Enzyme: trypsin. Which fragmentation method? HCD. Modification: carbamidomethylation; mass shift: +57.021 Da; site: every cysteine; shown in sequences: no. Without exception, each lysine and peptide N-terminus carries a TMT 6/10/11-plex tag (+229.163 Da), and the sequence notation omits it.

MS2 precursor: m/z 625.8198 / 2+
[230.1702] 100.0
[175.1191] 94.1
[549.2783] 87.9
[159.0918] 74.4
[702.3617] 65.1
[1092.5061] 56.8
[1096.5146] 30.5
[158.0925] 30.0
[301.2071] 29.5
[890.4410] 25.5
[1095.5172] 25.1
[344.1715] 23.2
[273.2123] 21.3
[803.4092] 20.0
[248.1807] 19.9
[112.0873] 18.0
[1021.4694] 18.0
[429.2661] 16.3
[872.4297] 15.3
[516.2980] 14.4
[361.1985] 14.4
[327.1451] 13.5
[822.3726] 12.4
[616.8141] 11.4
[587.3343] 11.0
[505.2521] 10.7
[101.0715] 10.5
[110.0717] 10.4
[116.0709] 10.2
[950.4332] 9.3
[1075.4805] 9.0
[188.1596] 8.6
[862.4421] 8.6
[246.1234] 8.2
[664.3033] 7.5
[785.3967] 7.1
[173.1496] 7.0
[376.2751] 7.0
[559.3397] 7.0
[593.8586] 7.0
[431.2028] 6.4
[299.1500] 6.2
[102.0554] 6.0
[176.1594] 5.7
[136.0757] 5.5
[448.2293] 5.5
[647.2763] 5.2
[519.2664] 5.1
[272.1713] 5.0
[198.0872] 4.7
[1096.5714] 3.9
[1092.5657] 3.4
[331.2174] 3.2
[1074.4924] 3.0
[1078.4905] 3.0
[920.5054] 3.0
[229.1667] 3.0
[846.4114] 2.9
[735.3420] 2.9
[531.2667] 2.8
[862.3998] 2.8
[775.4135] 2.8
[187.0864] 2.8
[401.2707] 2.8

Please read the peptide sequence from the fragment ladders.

The 2+ precursor ion, m/z 625.8198, has neutral mass 1249.625 Da.

y ladder as read from the C-terminus, with water plus a proton (19.018) as the base:
y1 175.1191: +156.1013 = R
y2 361.1985: +186.0794 = W
y3 448.2293: +87.0308 = S
y4 549.2783: +101.0490 = T
y5 664.3033: +115.0250 = D
y6 735.3420: +71.0387 = A
y7 822.3726: +87.0306 = S
y8 950.4332: +128.0606 = Q
Mass difference, last y ion to MH+: 300.20 = A with the terminal +229.16

b ladder, read from the N-terminal end, beginning with a proton (1.007):
b1 301.2071: +300.1998 = A with the terminal +229.16
b2 429.2661: +128.0590 = Q
b3 516.2980: +87.0319 = S
b4 587.3343: +71.0363 = A
b5 702.3617: +115.0274 = D
b6 803.4092: +101.0475 = T
b7 890.4410: +87.0318 = S
The whole peptide (MH+ - H2O) lies 342.18 above the last b ion, matching a gap consistent with R + W

The peptide comes out as AQSADTSWR, calculated mass 1249.625 Da.

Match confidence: 0.99
Interpreted peaks:
tag ion: 230.17
y1+: 175.12
y4+: 549.28
immonium W: 159.09
b5+: 702.36
y1-NH3+: 158.09
b1+: 301.21
b7+: 890.44
y2-NH3+: 344.17
a1+: 273.21
b6+: 803.41
immonium R-NH3: 112.09
b2+: 429.27
b7-H2O+: 872.43
b3+: 516.30
y2+: 361.20
y7+: 822.37
p-H2O++: 616.81
b4+: 587.33
immonium Q: 101.07
y8+: 950.43
a7+: 862.44
y5+: 664.30
b6-H2O+: 785.40
a4+: 559.34
y3-NH3+: 431.20
y3+: 448.23
y5-NH3+: 647.28
y6+: 735.34
y4-H2O+: 531.27
a6+: 775.41
a2+: 401.27